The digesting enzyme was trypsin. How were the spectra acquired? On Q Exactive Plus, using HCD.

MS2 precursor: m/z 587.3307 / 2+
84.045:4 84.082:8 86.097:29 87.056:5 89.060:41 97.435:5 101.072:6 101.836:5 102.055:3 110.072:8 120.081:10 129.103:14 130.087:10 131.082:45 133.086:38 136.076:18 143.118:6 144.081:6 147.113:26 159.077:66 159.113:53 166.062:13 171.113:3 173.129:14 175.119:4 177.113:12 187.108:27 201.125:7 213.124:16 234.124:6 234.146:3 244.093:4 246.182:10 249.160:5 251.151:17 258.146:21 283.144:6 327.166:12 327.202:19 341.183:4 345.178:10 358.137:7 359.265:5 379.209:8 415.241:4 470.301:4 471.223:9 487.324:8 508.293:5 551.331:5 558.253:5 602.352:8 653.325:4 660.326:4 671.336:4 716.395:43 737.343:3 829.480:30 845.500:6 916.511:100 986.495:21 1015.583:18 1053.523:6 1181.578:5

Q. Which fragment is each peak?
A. 147.113: y1 +K | 246.182: y2 +V | 359.265: y3 +L | 487.324: y4 +Q | 602.352: y5 +D | 716.395: y6 +N | 829.480: y7 +I | 415.241: y7^2 | 916.511: y8 +S | 1015.583: y9 +V | 508.293: y9^2 | 159.077: b2 +SA | 258.146: b3 +V | 345.178: b4 +S | 129.103: y1-H2O | 130.087: y1-NH3 | 470.301: y4-NH3 | 327.166: b4-H2O | 131.082: a2 | 143.118: internal-AV-CO | 159.113: internal-VS-CO | 171.113: internal-AV | 173.129: internal-SI-CO | 187.108: internal-VS | 201.125: internal-SI | 244.093: internal-DQ | 358.137: internal-NDQ | 471.223: internal-INDQ | 84.045: Imm-Q-NH3 | 84.082: Imm-K-NH3 | 86.097: Imm-L/I | 87.056: Imm-N | 101.072: Imm-Q

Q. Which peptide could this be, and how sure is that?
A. SAVSINDQLVK - very high

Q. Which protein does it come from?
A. RING finger protein 17 (Rnf17, Q99MV7), residues 872 to 882.

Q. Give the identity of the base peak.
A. The peak at m/z 916.511 comes from y8, that is, the last 8 residues (SINDQLVK), charge 1+.